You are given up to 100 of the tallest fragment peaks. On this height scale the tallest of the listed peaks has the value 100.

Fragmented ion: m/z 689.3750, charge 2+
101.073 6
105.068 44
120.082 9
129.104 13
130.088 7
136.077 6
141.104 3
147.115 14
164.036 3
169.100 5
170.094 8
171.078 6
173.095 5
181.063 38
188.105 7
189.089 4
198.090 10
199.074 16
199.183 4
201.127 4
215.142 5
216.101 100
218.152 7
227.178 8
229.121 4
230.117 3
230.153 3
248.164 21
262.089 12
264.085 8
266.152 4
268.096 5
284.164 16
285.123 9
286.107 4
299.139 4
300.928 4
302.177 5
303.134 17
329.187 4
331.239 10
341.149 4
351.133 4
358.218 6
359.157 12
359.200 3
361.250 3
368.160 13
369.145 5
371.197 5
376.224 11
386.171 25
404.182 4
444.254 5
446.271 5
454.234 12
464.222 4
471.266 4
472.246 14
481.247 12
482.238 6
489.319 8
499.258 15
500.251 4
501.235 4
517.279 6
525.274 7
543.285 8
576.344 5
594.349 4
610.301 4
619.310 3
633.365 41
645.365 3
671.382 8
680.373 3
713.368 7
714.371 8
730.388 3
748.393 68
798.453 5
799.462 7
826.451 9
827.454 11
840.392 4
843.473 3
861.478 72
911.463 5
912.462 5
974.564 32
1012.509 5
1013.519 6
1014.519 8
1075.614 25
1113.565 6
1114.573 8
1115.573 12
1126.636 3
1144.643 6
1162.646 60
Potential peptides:
1. SQSTLIDGSLQTK | 99%
Modified residues: none; Calculated monoisotopic mass: 1376.7147 Da; Precursor error: +15.0 ppm; Cleavages seen: 10 of 12; Order not fixed by the main ion series: S1-Q2, S9-L10
Identified fragments: 216.101 -> b2 | 861.478 -> y8 | 748.393 -> y7 | 1162.646 -> y11 | 633.365 -> y6 | 974.564 -> y9 | 1075.614 -> y10 | 386.171 -> b4-H2O | 248.164 -> y2 | 303.134 -> b3 | 284.164 -> internal STL-H2O | 199.074 -> b2-NH3 | 499.258 -> b5-H2O | 147.115 -> y1 | 129.104 -> y1-H2O | 376.224 -> y3 | 198.090 -> b2-H2O | 285.123 -> b3-H2O | 227.178 -> internal LI | 1114.573 -> b11-NH3 isotope | 130.088 -> y1-NH3 | 188.105 -> a2 | 171.078 -> internal ST-H2O | 1113.565 -> b11-NH3 | 1144.643 -> y11-H2O | 358.218 -> y3-H2O | 101.073 -> imm Q | 302.177 -> internal STL | 576.344 -> y5 | 215.142 -> internal TL | 404.182 -> b4 | 189.089 -> internal ST | 199.183 -> internal LI-CO | 229.121 -> internal ID | 286.107 -> b3-NH3 | 329.187 -> internal SLQ | 201.127 -> internal SL | 680.373 -> precursor-H2O++ | 843.473 -> y8-H2O | 359.200 -> y3-NH3 | 730.388 -> y7-H2O | 230.153 -> y2-H2O | 230.117 -> internal QT

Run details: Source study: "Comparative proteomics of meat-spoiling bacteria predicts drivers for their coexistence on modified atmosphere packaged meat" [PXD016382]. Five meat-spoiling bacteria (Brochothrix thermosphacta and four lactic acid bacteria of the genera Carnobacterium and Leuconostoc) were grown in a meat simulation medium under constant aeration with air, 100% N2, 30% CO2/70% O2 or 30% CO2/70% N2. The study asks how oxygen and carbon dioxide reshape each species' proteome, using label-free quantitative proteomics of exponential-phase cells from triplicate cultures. Experimental condition: material: bacterial cells; medium: meat simulation medium; time: exponential growth phase. The sample was digested using trypsin. Measured on Q Exactive HF-X (HCD).